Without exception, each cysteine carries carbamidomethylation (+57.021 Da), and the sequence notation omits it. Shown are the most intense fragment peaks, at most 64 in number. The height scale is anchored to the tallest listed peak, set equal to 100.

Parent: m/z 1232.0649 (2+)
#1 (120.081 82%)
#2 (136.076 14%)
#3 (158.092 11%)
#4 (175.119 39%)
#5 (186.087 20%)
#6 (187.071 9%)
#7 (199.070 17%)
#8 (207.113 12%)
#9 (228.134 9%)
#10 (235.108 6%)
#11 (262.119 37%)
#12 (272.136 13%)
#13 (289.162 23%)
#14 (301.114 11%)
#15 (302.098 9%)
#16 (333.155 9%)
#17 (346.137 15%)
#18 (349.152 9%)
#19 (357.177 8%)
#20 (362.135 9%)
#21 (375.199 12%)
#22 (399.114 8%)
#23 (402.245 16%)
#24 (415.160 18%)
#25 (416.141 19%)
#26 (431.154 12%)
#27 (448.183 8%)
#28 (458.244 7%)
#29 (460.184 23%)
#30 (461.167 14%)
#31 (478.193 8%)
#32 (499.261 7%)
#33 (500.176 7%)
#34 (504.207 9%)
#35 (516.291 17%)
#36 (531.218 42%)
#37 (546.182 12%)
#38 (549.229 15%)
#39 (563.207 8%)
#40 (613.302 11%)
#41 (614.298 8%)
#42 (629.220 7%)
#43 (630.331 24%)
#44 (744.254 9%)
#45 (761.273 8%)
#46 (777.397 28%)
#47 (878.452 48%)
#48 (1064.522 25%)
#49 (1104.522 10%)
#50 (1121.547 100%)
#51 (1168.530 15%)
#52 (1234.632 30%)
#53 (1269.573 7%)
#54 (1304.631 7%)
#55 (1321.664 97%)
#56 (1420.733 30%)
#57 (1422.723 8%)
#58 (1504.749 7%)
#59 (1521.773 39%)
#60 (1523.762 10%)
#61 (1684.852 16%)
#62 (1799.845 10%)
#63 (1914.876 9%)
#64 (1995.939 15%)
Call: ESFNADDYTVSLGWTFNNLNR
Certainty: very strong
Molecular formula: C109H155N29O37; Calculated mass: 2462.1139 Da; Mass error: +0.6 ppm; Share of listed intensity explained: 84%; Backbone bonds with an ion: 16 of 20; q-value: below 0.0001; From protein: Outer membrane protein assembly factor BamA (yaeT, B4F262); Protein positions: 562-582; Stretches of unproven order: E1-N4
Assignments: 175.119 = y1+, 289.162 = y2+, 402.245 = y3+, 516.291 = y4+, 630.331 = y5+, 777.397 = y6+, 878.452 = y7+, 1064.522 = y8+, 1121.547 = y9+, 1234.632 = y10+, 1321.664 = y11+, 1420.733 = y12+, 1521.773 = y13+, 1684.852 = y14+, 1914.876 = y16+, 478.193 = b4+, 549.229 = b5+, 158.092 = y1-NH3+, 272.136 = y2-NH3+, 499.261 = y4-NH3+, 613.302 = y5-NH3+, 1104.522 = y9-NH3+, 1304.631 = y11-NH3+, 1504.749 = y13-NH3+, 199.070 = b2-H2O+, 346.137 = b3-H2O+, 460.184 = b4-H2O+, 461.167 = b4-NH3+, 531.218 = b5-H2O+, 761.273 = b7-H2O+, 186.087 = internal-NA, 187.071 = internal-AD, 207.113 = internal-SF-CO, 228.134 = internal-NL, 235.108 = internal-SF, 262.119 = internal-FN, 301.114 = internal-NAD, 302.098 = internal-ADD, 333.155 = internal-FNA, 349.152 = internal-SFN, 416.141 = internal-NADD, 448.183 = internal-FNAD, 120.081 = imm F, 136.076 = imm Y

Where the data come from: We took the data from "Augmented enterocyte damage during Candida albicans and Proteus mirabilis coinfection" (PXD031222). The study's record names Candida albicans and Proteus mirabilis HI4320. Sample details: strain: HI4320; medium: KBM cell culture medium; treatment: none (unconditioned medium); time: 5 h. Proteins were subjected to digestion with trypsin. Measurements were performed with Q Exactive HF as the instrument.